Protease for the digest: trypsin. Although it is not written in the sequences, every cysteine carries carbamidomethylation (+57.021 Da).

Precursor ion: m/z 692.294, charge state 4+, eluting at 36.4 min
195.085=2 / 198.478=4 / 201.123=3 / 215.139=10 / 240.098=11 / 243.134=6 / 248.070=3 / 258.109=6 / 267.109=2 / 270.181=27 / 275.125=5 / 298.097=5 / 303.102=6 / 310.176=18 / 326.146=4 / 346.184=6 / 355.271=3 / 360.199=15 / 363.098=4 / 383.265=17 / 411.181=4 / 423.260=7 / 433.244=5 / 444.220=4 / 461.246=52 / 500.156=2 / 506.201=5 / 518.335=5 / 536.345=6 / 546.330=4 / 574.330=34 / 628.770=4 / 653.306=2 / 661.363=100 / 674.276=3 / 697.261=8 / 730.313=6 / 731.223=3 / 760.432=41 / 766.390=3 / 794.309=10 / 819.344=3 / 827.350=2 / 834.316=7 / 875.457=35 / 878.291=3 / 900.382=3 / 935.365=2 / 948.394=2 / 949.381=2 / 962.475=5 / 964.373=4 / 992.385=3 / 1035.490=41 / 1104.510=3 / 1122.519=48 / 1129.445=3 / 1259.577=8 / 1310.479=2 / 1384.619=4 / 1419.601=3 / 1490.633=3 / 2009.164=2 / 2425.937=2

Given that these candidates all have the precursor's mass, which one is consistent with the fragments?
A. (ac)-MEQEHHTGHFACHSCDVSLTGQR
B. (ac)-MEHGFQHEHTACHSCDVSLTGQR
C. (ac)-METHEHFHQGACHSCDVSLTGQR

A; (ac)-MEQEHHTGHFACHSCDVSLTGQR. b and y ions matched in the spectrum: 18 for A, 13 for B and 13 for C.

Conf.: 99%
Matched peaks: internal GH = 195.085 | internal SL = 201.123 | internal LT = 215.139 | internal EQ-H2O = 240.098 | internal SC = 248.070 | internal EQ = 258.109 | internal EH = 267.109 | internal HH = 275.125 | internal CH = 298.097 | b2 = 303.102 | y3 = 360.199 | internal SCD = 363.098 | y4-NH3 = 444.220 | y4 = 461.246 | internal HSCD = 500.156 | y5 = 574.330 | y6 = 661.363 | b11++ = 674.276 | b5 = 697.261 | y7 = 760.432 | b6 = 834.316 | y8 = 875.457 | b7 = 935.365 | b8 = 992.385 | y9 = 1035.490 | y10-H2O = 1104.510 | y10 = 1122.519 | b9 = 1129.445 | y11 = 1259.577 | y12 = 1419.601 | y13 = 1490.633